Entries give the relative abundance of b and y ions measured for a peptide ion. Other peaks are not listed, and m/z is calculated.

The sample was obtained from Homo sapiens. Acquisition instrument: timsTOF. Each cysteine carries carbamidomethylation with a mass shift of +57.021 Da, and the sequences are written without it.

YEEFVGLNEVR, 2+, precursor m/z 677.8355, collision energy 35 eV
274.19 86 y2
293.11 41 b2
403.23 34 y3
422.16 87 b3
517.27 59 y4
569.22 67 b4
630.36 64 y5
668.29 33 b5
687.38 89 y6
725.31 100 b6
786.45 57 y7
838.40 70 b7
933.52 24 y8
1062.56 55 y9
1191.60 36 y10

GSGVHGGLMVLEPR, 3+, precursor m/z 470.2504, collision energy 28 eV
272.17 75 y2
401.21 21 y3
438.21 46 b5
514.30 100 y4
552.25 51 b7
604.33 33 y11++
613.37 41 y5
665.34 40 b8
744.41 27 y6
796.38 38 b9
895.45 25 b10
1008.53 20 b11

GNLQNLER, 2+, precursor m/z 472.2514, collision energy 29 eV
285.16 27 b3
304.16 30 y2
417.25 40 y3
527.26 11 b5
531.29 100 y4
659.35 87 y5
769.38 19 b7
772.43 79 y6

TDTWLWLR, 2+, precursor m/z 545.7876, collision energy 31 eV
288.20 41 y2
474.28 41 y3
587.37 100 y4
617.29 5 b5
773.45 21 y5
874.49 18 y6
989.52 23 y7

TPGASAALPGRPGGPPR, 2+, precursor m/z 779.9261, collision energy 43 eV
327.17 53 b4
426.25 100 y4
485.24 62 b6
556.27 51 b7
580.32 96 y6
669.36 70 b8
890.50 28 y9

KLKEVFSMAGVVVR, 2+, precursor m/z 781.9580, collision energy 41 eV
370.28 28 b3
472.32 28 y4
499.32 79 b4
529.35 39 y5
598.39 43 b5
600.38 25 y6
731.42 85 y7
745.46 26 b6
818.46 45 y8
832.49 19 b7
963.53 35 b8
965.52 100 y9
1064.59 11 y10
1091.59 6 b10
1190.66 29 b11
1193.63 29 y11
1321.73 22 y12

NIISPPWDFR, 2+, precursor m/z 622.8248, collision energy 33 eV
341.22 23 b3
428.25 13 b4
437.21 21 y3
720.35 100 y5
817.40 37 y6
904.43 43 y7
1017.52 23 y8

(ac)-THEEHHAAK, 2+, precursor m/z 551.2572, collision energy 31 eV
218.15 44 y2
281.12 20 b2
289.19 63 y3
410.17 50 b3
426.25 32 y4
539.21 65 b4
563.30 23 y5
676.27 100 b5
692.35 40 y6
813.33 37 b6
821.39 67 y7
884.36 47 b7
955.40 32 b8
958.45 36 y8

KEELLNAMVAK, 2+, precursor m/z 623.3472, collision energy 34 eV
258.14 49 b2
387.19 55 b3
448.26 43 y4
500.27 53 b4
519.30 59 y5
613.36 24 b5
633.34 53 y6
727.40 33 b6
746.42 73 y7
798.44 73 b7
859.51 31 y8
929.48 38 b8
988.55 100 y9
1028.54 29 b9
1099.58 16 b10
1117.59 39 y10

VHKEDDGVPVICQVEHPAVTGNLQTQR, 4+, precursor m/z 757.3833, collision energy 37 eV
323.19 53 y5++
380.21 63 y6++
391.18 46 b7++
404.23 29 y3
440.71 58 b8++
489.24 42 b9++
532.28 30 y4
538.77 35 b10++
592.82 50 y11++
595.31 44 b11++
609.30 13 b5
645.37 16 y5
661.35 44 y12++
739.36 15 b13++
781.35 87 b7
816.43 21 y7
839.44 28 y15++
853.41 23 b15++
880.42 100 b8
917.48 33 y8
919.45 44 y16++
975.99 81 y17++
977.47 37 b9
1016.55 37 y9
1025.53 52 y18++
1074.05 51 y19++
1076.54 37 b10
1087.59 12 y10
1184.64 23 y11
1450.74 74 y13